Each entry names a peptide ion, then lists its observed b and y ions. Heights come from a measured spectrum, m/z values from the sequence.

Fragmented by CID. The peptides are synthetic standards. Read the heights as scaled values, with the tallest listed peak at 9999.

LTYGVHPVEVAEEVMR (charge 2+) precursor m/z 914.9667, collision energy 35
306.159[68] y2
378.202[3] b3
405.228[186] y3
434.240[12] b8++
435.224[74] b4
481.734[2] y8++
531.268[5] y9++
534.270[464] y4
534.292[464] b5
548.295[2] b10++
579.795[182] y10++
648.324[1047] y11++
648.335[1047] b12++
663.313[145] y5
671.351[2124] b6
697.858[40] y12++
712.856[35] b13++
726.369[607] y13++
734.350[460] y6
762.391[17] b14++
768.404[66] b7
807.901[1362] y14++
833.419[598] y7
858.425[262] y15++
867.472[243] b8
962.461[639] y8
996.515[277] b9
1061.530[532] y9
1095.583[306] b10
1158.582[9999] y10
1166.620[155] b11
1295.641[3208] y11
1295.663[3208] b12
1394.710[106] y12
1424.706[217] b13
1451.731[181] y13
1523.774[114] b14
1614.794[52] y14
1654.815[156] b15

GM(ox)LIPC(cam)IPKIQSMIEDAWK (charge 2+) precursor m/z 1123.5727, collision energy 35
318.148[193] b3
333.192[152] y2
404.229[543] y3
431.232[368] b4
519.256[464] y4
528.285[113] b5
554.261[99] y9++
610.803[114] y10++
634.349[30] b11++
648.299[327] y5
688.316[426] b6
723.376[242] y12++
743.385[176] b13++
761.383[246] y6
799.927[380] b14++
801.400[879] b7
864.448[378] b15++
892.423[493] y7
908.460[9999] y15++
921.962[47] b16++
957.480[431] b17++
965.002[1409] y16++
979.455[1485] y8
1021.544[453] y17++
1095.062[2651] y18++
1107.514[924] y9
1139.632[233] b10
1220.598[445] y10
1267.690[531] b11
1348.693[280] y11
1354.722[115] b12
1445.746[4709] y12
1485.763[187] b13
1558.830[307] y13
1598.847[211] b14
1718.860[339] y14
1727.889[388] b15
1815.913[5175] y15
1913.953[163] b17

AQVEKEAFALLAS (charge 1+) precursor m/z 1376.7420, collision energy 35
403.255[4] y4
428.214[49] b4
474.292[7] y5
556.309[193] b5
621.361[15] y6
685.352[482] b6
756.389[605] b7
821.440[10] y8
903.457[965] b8
949.535[157] y9
974.494[1577] b9
1078.578[97] y10
1087.578[4262] b10
1177.646[36] y11
1200.662[9101] b11
1271.699[9999] b12
1305.705[10] y12

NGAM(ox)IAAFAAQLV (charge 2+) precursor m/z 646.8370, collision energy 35
231.170[2652] y2
243.109[739] b3
359.229[2004] y3
390.144[1196] b4
430.266[2259] y4
501.303[6822] y5
503.228[4009] b5
574.265[9103] b6
719.409[3720] y7
790.446[3060] y8
792.371[9012] b8
863.408[4483] b9
903.530[636] y9
934.445[4138] b10
1050.565[502] y10
1062.504[9999] b11
1175.588[537] b12
1178.624[47] y12

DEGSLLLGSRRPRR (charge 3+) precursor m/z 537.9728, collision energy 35
166.114[29] y2++
175.119[1252] y1
245.077[939] b2
292.691[171] y4++
302.098[297] b3
331.220[95] y2
389.130[391] b4
414.257[257] y6++
428.273[753] y3
442.768[494] y7++
499.310[9999] y8++
502.214[710] b5
514.772[512] b10++
555.852[579] y9++
584.374[273] y4
592.823[989] b11++
612.394[485] y10++
615.298[657] b6
641.349[570] b12++
655.910[721] y11++
684.421[2445] y12++
719.400[4992] b13++
728.383[1127] b7
740.475[188] y5
785.404[57] b8
827.507[24] y6
872.436[39] b9
884.529[24] y7
1028.537[58] b10
1184.638[26] b11
1223.781[2] y10
1281.691[44] b12

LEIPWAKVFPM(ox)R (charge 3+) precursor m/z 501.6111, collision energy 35
175.119[11] y1
210.107[33] y3++
243.134[2639] b2
283.641[42] y4++
322.154[16] y2
333.176[16] y5++
356.218[811] b3
397.223[64] y6++
419.207[521] y3
432.742[57] y7++
453.271[18] b4
469.279[138] b8++
525.781[228] y8++
542.813[326] b9++
566.276[206] y4
574.308[9999] y9++
591.340[12] b10++
630.850[6205] y10++
639.350[15] b5
664.857[6] b11++
665.344[101] y5
695.371[1653] y11++
710.387[77] b6
793.439[17] y6
838.482[33] b7
864.476[26] y7
937.551[55] b8
1084.619[14] b9
1147.608[1] y9